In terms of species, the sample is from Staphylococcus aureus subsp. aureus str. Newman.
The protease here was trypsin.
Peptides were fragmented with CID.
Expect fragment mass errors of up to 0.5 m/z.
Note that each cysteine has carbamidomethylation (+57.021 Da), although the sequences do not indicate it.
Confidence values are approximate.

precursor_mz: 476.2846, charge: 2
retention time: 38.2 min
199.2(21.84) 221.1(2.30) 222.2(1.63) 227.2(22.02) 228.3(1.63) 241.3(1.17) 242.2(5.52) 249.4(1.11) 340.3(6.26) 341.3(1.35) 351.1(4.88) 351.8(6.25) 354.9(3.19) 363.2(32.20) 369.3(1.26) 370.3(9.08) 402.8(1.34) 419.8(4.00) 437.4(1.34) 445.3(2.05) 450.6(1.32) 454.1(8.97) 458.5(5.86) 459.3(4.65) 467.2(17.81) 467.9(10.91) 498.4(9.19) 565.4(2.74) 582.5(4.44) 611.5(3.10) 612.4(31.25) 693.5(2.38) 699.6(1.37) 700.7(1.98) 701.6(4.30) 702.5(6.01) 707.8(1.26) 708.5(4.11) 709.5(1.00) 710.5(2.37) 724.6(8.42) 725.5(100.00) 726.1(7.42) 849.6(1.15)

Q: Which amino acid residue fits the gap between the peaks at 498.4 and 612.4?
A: Taking the difference yields 114.0, in agreement with asparagine (N), residue mass 114.0.

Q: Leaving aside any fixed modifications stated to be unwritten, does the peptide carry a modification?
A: Yes, modified as follows: a heavy SILAC label on R8.

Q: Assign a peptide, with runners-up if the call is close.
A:
#1 LILNQQGR[Label:13C(6)15N(4)] (0.99)

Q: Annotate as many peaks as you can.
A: a2 = 199.2 | b2 = 227.2 | y2 = 242.2 | b3 = 340.3 | y6^2 = 363.2 | y3 = 370.3 | y7^2 = 419.8 | b4 = 454.1 | precursor-H2O^2 = 467.2 | y4 = 498.4 | b5-NH3 = 565.4 | b5 = 582.5 | y5 = 612.4 | b6-NH3 = 693.5 | y6-NH3 = 708.5 | y6-NH3 13C = 709.5 | b6 = 710.5 | y6 = 725.5

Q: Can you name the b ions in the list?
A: b2, b3, b4, b5 and b6.

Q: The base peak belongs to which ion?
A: Peak at m/z 725.5, assigned y6: the last 6 residues (LNQQGR), charge 1+.